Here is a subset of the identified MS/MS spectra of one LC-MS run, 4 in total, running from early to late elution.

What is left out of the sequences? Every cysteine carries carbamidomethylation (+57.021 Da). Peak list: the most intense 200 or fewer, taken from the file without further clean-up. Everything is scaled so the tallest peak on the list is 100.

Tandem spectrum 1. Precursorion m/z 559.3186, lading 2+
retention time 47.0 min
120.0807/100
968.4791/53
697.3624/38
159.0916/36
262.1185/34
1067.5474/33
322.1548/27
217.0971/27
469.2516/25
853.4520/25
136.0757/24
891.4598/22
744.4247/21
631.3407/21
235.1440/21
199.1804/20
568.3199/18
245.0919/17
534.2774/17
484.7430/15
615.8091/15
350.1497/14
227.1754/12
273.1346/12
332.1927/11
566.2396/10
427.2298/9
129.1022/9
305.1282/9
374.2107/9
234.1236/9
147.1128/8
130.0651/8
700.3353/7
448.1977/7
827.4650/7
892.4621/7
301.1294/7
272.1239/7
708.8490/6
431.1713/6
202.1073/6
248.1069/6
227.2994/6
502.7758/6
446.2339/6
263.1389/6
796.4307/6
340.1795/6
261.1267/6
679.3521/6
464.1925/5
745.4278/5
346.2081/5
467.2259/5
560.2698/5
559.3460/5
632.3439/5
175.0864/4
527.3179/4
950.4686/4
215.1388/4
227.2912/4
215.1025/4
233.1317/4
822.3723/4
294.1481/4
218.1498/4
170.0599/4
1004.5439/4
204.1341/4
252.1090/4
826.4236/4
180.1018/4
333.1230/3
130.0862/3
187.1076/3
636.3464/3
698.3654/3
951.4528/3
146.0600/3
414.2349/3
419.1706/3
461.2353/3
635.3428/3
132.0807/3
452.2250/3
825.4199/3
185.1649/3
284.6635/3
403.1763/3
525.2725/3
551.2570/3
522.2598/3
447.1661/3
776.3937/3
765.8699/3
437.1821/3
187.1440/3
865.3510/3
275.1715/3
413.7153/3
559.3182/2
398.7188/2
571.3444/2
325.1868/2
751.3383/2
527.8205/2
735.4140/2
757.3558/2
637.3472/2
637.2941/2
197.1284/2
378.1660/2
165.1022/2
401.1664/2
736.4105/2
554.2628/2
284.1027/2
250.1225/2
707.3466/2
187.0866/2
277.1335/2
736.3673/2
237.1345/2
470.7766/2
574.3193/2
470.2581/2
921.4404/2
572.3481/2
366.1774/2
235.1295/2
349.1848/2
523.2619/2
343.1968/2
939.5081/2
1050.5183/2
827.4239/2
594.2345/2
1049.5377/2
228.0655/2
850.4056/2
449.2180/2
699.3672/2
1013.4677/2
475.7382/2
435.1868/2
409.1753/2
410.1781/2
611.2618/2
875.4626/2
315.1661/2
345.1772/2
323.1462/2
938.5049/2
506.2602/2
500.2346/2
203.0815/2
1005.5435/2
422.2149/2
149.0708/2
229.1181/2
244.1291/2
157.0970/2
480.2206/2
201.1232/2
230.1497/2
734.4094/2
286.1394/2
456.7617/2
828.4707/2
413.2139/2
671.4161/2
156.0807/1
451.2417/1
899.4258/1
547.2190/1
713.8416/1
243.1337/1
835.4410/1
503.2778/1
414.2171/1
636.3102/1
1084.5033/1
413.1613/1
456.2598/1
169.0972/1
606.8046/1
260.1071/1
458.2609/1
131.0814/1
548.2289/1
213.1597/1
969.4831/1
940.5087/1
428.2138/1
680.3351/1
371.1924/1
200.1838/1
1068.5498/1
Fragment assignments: [(129.1022, "y1-18"), (130.0862, "y1-17"), (147.1128, "y1"), (187.1076, "y2-17"), (199.1804, "a2"), (200.1838, "a2 isotope"), (204.1341, "y2"), (227.1754, "b2"), (275.1715, "y3"), (346.2081, "y4"), (374.2107, "b3"), (414.2349, "y9-64(2+)"), (446.2339, "y9(2+)"), (461.2353, "y5"), (470.7766, "y10-64(2+)"), (502.7758, "y10(2+)"), (503.2778, "y10(2+) isotope"), (527.3179, "p-64(2+)"), (527.8205, "p-64(2+) isotope"), (559.3182, "p(2+)"), (574.3193, "y6"), (631.3407, "y7"), (632.3439, "y7 isotope"), (744.4247, "y8"), (745.4278, "y8 isotope"), (827.4650, "y9-64"), (828.4707, "y9-64 isotope"), (891.4598, "y9"), (892.4621, "y9 isotope"), (1004.5439, "y10"), (1005.5435, "y10 isotope")]
Putative peptide: ILM[Oxidation]LGLDAAGK
Confidence: 0.90
Looks chimeric with: FNWYVDGVEVHNAK, charge 3, m/z 559.94; its peaks: y2 218.1498, b2 262.1185, y3 332.1927, b3 448.1977, y4 469.2516, y5 568.3199, b4 611.2618, y6 697.3624, y7 796.4307, y8 853.4520, y9 968.4791, y10 1067.5474

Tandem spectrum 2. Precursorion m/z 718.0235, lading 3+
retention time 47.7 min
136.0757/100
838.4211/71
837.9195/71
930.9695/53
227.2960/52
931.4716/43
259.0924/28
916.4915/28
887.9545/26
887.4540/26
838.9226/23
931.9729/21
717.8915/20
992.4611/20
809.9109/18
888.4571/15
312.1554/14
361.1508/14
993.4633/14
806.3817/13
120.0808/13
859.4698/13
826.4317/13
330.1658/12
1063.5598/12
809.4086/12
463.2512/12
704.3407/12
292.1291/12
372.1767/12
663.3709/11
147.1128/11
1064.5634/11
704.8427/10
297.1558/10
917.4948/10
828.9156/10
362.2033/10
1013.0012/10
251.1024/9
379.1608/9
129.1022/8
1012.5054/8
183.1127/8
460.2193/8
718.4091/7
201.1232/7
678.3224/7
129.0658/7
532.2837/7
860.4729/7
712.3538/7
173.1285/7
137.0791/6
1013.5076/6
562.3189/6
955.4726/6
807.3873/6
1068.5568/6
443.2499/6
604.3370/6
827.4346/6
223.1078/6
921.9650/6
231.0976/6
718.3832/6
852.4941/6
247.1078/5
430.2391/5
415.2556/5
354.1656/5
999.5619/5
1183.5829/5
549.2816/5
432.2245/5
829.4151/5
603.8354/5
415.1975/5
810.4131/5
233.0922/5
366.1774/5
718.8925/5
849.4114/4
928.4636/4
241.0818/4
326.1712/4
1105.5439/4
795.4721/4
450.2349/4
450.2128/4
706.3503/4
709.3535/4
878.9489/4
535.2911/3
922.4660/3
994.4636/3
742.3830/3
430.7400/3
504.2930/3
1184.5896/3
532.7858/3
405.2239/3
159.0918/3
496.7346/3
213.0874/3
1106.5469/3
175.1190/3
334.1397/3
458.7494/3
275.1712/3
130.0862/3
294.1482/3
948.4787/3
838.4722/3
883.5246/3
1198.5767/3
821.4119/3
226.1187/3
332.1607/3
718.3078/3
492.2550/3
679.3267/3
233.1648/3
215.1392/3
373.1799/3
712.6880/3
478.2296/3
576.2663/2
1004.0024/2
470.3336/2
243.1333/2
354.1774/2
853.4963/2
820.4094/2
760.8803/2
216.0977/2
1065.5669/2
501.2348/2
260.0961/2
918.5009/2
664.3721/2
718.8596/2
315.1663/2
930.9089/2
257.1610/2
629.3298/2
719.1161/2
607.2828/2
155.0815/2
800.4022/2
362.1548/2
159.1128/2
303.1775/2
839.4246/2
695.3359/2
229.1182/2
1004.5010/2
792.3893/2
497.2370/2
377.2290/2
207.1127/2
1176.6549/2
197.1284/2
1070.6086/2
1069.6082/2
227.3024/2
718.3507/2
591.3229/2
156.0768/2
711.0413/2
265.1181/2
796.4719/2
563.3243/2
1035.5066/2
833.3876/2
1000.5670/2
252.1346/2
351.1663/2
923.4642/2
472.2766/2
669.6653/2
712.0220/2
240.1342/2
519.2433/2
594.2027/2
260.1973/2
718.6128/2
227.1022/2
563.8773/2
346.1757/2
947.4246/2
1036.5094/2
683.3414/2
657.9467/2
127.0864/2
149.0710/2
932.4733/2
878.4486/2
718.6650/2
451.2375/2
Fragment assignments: [(127.0864, "internal GP-28"), (129.0658, "b2"), (129.1022, "y1-18"), (130.0862, "y1-17"), (136.0757, "Imm-Y"), (137.0791, "Imm-Y isotope"), (147.1128, "y1"), (155.0815, "internal GP"), (173.1285, "internal TV-28"), (183.1127, "internal TV-18"), (201.1232, "internal TV"), (215.1392, "internal LE-28"), (216.0977, "internal SQ"), (223.1078, "internal YS-28"), (233.0922, "internal YS-18"), (243.1333, "internal LE"), (247.1078, "internal YT-18"), (251.1024, "internal YS"), (257.1610, "y2-18"), (265.1181, "internal YT"), (275.1712, "y2"), (292.1291, "b3"), (351.1663, "a4"), (361.1508, "b4-18"), (362.1548, "b4-18 isotope"), (362.2033, "y3"), (379.1608, "b4"), (405.2239, "internal GPLH"), (450.2349, "a5"), (451.2375, "a5 isotope"), (460.2193, "b5-18"), (463.2512, "y4"), (478.2296, "b5"), (562.3189, "y5"), (563.3243, "y5 isotope"), (663.3709, "y6"), (664.3721, "y6 isotope"), (695.3359, "y12-18(2+)"), (704.3407, "y12(2+)"), (704.8427, "y12(2+) isotope"), (712.0220, "p-18(3+)"), (712.3538, "p-17(3+)"), (712.6880, "p-17(3+) isotope"), (760.8803, "y13(2+)"), (800.4022, "y14-18(2+)"), (809.4086, "y14(2+)"), (809.9109, "y14(2+) isotope"), (810.4131, "y14(2+) 2nd isotope"), (826.4317, "y7"), (827.4346, "y7 isotope"), (828.9156, "y15-18(2+)"), (829.4151, "y15-18(2+) isotope"), (837.9195, "y15(2+)"), (838.4211, "y15(2+) isotope"), (838.9226, "y15(2+) 2nd isotope"), (839.4246, "y15(2+) 3rd isotope"), (878.4486, "y16-18(2+)"), (878.9489, "y16-17(2+)"), (887.4540, "y16(2+)"), (887.9545, "y16(2+) isotope"), (888.4571, "y16(2+) 2nd isotope"), (921.9650, "y17-18(2+)"), (922.4660, "y17-18(2+) isotope"), (930.9695, "y17(2+)"), (931.4716, "y17(2+) isotope"), (931.9729, "y17(2+) 2nd isotope"), (932.4733, "y17(2+) 3rd isotope"), (955.4726, "y8"), (1012.5054, "y18(2+)"), (1013.0012, "y18(2+) isotope"), (1013.5076, "y18(2+) 2nd isotope"), (1068.5568, "y9"), (1183.5829, "y10"), (1184.5896, "y10 isotope")]
Putative peptide: GAYSVGPLHSDLEYTVTSQK
Confidence: 0.99
Looks chimeric with: VEHWGLDQPLLK, charge 2, m/z 717.89; its peaks: b2 229.1182, y2 260.1973, b3 366.1774, y4 470.3336, y8 883.5246, y9 1069.6082

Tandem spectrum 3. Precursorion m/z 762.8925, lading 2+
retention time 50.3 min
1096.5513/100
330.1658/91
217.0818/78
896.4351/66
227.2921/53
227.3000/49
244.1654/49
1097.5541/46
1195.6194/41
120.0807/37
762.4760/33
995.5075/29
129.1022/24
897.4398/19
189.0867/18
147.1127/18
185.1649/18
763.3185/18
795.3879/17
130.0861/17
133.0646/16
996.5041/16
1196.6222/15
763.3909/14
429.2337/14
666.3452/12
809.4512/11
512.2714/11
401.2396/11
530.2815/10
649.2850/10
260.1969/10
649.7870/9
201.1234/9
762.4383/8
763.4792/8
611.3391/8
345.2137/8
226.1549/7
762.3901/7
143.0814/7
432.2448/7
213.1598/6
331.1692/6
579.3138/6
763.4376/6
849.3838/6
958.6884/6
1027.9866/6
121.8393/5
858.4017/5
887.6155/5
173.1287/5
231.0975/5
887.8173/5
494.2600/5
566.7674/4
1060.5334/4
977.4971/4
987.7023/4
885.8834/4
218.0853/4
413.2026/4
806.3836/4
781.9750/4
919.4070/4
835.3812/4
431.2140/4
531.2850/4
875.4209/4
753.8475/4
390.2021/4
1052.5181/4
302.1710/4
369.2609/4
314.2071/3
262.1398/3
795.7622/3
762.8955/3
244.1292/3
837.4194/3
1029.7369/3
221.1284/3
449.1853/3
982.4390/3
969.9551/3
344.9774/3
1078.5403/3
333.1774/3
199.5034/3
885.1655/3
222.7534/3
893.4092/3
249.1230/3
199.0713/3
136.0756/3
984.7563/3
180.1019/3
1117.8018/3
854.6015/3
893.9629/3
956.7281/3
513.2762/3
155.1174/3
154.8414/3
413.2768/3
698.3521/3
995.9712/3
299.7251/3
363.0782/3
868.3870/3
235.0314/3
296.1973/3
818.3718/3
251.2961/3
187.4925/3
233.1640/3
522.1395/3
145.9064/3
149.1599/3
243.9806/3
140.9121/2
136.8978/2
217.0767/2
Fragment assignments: [(120.0807, "Imm-F"), (129.1022, "y1-18"), (130.0861, "y1-17"), (147.1127, "y1"), (173.1287, "internal VT-28"), (185.1649, "internal LV-28"), (189.0867, "a2"), (199.0713, "b2-18"), (201.1234, "internal VT"), (213.1598, "internal LV"), (217.0818, "b2"), (218.0853, "b2 isotope"), (226.1549, "y2-18"), (231.0975, "internal TE"), (244.1654, "y2"), (296.1973, "internal LVT-18"), (302.1710, "a3"), (314.2071, "internal LVT"), (330.1658, "b3"), (331.1692, "b3 isotope"), (345.2137, "y3"), (401.2396, "a4"), (413.2768, "internal LVTV"), (429.2337, "b4"), (431.2140, "internal TVTE"), (432.2448, "y4"), (512.2714, "b5-18"), (513.2762, "b5-18 isotope"), (530.2815, "b5"), (531.2850, "b5 isotope"), (579.3138, "y5"), (611.3391, "b6-18"), (666.3452, "y6"), (762.8955, "p(2+)"), (795.3879, "y7"), (896.4351, "y8"), (897.4398, "y8 isotope"), (977.4971, "y9-18"), (995.5075, "y9"), (996.5041, "y9 isotope"), (1078.5403, "y10-18"), (1096.5513, "y10"), (1097.5541, "y10 isotope"), (1195.6194, "y11"), (1196.6222, "y11 isotope")]
Putative peptide: SELVTVTESFSTPK
Confidence: 0.99

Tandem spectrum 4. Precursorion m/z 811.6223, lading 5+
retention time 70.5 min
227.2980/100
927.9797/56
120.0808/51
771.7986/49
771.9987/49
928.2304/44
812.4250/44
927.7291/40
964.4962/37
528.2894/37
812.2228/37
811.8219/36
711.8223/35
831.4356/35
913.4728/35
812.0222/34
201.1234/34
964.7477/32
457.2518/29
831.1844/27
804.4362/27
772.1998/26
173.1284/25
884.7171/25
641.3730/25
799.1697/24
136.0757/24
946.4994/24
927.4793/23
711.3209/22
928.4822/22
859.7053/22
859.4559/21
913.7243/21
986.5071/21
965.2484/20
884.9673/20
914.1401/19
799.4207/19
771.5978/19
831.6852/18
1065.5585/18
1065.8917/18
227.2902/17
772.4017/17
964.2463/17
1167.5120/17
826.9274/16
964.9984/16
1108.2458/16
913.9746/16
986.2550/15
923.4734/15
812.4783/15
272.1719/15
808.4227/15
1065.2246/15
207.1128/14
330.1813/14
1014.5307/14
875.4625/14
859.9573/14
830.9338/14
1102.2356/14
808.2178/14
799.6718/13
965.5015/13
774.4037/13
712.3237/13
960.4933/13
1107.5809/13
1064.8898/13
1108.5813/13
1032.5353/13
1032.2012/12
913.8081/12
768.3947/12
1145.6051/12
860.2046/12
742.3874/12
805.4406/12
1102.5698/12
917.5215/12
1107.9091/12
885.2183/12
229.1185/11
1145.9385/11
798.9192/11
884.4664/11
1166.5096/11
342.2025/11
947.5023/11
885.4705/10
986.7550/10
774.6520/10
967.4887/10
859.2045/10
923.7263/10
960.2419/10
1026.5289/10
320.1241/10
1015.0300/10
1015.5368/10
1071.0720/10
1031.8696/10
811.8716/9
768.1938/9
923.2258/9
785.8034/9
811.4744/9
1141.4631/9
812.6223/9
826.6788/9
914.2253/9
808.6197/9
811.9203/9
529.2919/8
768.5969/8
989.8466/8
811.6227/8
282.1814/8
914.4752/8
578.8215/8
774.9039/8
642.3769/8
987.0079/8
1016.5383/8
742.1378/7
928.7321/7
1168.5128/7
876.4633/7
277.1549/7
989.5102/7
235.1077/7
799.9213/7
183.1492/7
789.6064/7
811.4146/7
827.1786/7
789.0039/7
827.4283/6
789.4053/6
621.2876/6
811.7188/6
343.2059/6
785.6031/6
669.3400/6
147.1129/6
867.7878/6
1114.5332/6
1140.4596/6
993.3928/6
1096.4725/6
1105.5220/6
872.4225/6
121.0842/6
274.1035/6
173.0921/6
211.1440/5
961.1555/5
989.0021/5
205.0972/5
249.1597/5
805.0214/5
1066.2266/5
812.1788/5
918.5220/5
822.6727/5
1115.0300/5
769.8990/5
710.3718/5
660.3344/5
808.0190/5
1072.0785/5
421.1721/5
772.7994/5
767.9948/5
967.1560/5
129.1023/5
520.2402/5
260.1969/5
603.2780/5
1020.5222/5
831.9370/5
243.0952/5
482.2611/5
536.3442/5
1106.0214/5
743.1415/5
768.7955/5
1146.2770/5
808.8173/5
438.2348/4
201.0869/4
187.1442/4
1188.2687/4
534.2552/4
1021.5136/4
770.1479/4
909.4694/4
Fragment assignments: [(120.0808, "Imm-F"), (121.0842, "Imm-F isotope"), (129.1023, "y1-18"), (136.0757, "Imm-Y"), (147.1129, "y1"), (173.1284, "a2"), (187.1442, "y3(2+)"), (201.1234, "b2"), (260.1969, "y2"), (330.1813, "b3-18"), (438.2348, "y7(2+)"), (520.2402, "b5"), (536.3442, "y4"), (578.8215, "y10(2+)"), (603.2780, "b6-18"), (621.2876, "b6"), (771.5978, "y36(5+)"), (771.7986, "y36(5+) isotope"), (771.9987, "y36(5+) 2nd isotope"), (772.1998, "y36(5+) 3rd isotope"), (789.0039, "y37(5+)"), (808.0190, "p-18(5+)"), (808.2178, "p-17(5+)"), (808.4227, "p-17(5+) isotope"), (808.6197, "p-17(5+) 2nd isotope"), (808.8173, "p-17(5+) 3rd isotope"), (811.6227, "p(5+)"), (811.8219, "p(5+) isotope"), (812.0222, "p(5+) 2nd isotope"), (812.2228, "p(5+) 3rd isotope"), (867.7878, "y25(3+)"), (875.4625, "y7"), (876.4633, "y7 isotope"), (913.4728, "y26(3+)"), (913.8081, "y26(3+) isotope"), (914.1401, "y26(3+) 2nd isotope"), (914.4752, "y26(3+) 3rd isotope"), (946.4994, "y8"), (947.5023, "y8 isotope"), (1014.5307, "y19(2+)"), (1015.0300, "y19(2+) isotope"), (1015.5368, "y19(2+) 2nd isotope"), (1031.8696, "y29(3+)"), (1032.2012, "y29(3+) isotope"), (1032.5353, "y29(3+) 2nd isotope"), (1064.8898, "y30(3+)"), (1065.2246, "y30(3+) isotope"), (1065.5585, "y30(3+) 2nd isotope"), (1065.8917, "y30(3+) 3rd isotope"), (1071.0720, "y20(2+)"), (1107.5809, "y31(3+)"), (1107.9091, "y31(3+) isotope"), (1108.2458, "y31(3+) 2nd isotope"), (1108.5813, "y31(3+) 3rd isotope")]
Putative peptide: LSFGDTLQVQNIHGAFNALGGADRLTSNPLASHDYILK
Confidence: 0.90

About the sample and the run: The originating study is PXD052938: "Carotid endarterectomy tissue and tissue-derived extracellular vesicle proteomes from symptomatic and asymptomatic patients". The sample material stems from Homo sapiens. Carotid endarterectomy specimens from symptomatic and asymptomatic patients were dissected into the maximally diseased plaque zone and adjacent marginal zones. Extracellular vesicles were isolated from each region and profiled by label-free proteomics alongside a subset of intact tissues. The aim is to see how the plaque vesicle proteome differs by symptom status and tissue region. Proteolytic enzyme: trypsin. Instrument: Orbitrap Exploris 480 (fragmentation by HCD).